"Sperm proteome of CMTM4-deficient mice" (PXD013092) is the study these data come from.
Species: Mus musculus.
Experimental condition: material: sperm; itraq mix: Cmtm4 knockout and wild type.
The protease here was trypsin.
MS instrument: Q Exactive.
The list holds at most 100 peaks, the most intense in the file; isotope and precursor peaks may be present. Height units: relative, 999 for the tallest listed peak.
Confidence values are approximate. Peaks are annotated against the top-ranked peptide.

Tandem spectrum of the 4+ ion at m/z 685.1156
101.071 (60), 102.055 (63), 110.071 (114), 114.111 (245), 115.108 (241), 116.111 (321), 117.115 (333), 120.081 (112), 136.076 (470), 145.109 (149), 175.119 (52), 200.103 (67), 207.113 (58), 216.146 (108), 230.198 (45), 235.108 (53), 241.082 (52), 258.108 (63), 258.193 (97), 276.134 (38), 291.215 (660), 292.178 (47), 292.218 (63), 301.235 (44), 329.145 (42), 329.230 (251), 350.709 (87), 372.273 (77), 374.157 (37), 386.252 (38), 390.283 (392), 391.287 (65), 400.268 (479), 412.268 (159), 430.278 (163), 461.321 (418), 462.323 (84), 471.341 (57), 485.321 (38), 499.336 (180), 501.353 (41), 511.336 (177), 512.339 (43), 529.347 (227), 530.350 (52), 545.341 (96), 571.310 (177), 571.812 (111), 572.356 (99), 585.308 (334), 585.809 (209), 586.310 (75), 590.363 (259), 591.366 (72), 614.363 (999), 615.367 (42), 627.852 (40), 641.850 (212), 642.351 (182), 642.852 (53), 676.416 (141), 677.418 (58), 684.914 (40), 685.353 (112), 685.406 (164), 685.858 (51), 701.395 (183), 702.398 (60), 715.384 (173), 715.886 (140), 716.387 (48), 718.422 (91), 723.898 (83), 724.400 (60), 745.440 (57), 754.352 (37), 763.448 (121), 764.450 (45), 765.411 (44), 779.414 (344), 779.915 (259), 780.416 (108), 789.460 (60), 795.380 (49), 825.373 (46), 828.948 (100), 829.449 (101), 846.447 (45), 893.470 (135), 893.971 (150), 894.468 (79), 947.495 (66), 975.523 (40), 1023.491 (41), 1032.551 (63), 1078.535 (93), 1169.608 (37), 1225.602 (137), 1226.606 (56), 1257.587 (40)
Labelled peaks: 291.215 y1 +K[iTRAQ4plex]; 390.283 y2 +V; 461.321 y3 +A; 590.363 y4 +E; 718.422 y5 +Q; 789.460 y6 +A; 216.146 b1 +[iTRAQ4plex]-A; 329.230 b2 +I; 430.278 b3 +T; 529.347 b4 +V; 676.416 b5 +F; 763.448 b6 +S; 975.523 b8 +PD; 1032.551 b9 +G; 1169.608 b10 +H; 585.308 b10++; 641.850 b11++ +L; 715.384 b12++ +F; 779.414 b13++ +Q; 828.948 b14++ +V; 893.470 b15++ +E; 372.273 y2-H2O; 572.356 y4-H2O; 701.395 y5-NH3; 350.709 y5-H2O++; 412.268 b3-H2O; 511.336 b4-H2O; 745.440 b6-H2O; 301.235 a2; 501.353 a4; 200.103 int. AQ; 207.113 int. FS-CO; 235.108 int. FS; 258.108 int. QE; 276.134 int. FQ; 329.145 int. AQE; 101.071 immonium Q; 102.055 immonium E; 110.071 immonium H; 120.081 immonium F; 136.076 immonium Y; 145.109 tag ion; 114.111 reporter; 115.108 reporter; 116.111 reporter; 117.115 reporter; 292.218 y1 isotope; 391.287 y2 isotope; 462.323 y3 isotope; 512.339 b4-H2O isotope; 530.350 b4 isotope; 585.809 b10++ isotope; 586.310 b10++ 2nd isotope; 591.366 y4 isotope; 642.351 b11++ isotope; 642.852 b11++ 2nd isotope; 677.418 b5 isotope; 702.398 y5-NH3 isotope; 715.886 b12++ isotope; 716.387 b12++ 2nd isotope; 764.450 b6 isotope; 779.915 b13++ isotope; 780.416 b13++ 2nd isotope; 829.449 b14++ isotope; 893.971 b15++ isotope; 894.468 b15++ 2nd isotope
Peptide: [iTRAQ4plex]-AITVFSPDGHLFQVEYAQEAVK[iTRAQ4plex]
Assignment confidence: 0.99
Close rivals: none
Modified residues: an iTRAQ 4-plex tag on the N-terminus and an iTRAQ 4-plex tag on K22; Calculated monoisotopic mass: 2736.4367 Da; Precursor mass error: -1.2 ppm; Matched intensity: 72%; Backbone bonds with an ion: 20 of 21; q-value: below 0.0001; Neutral mass: 2736.433 Da; Order not fixed by the main ion series: P7-D8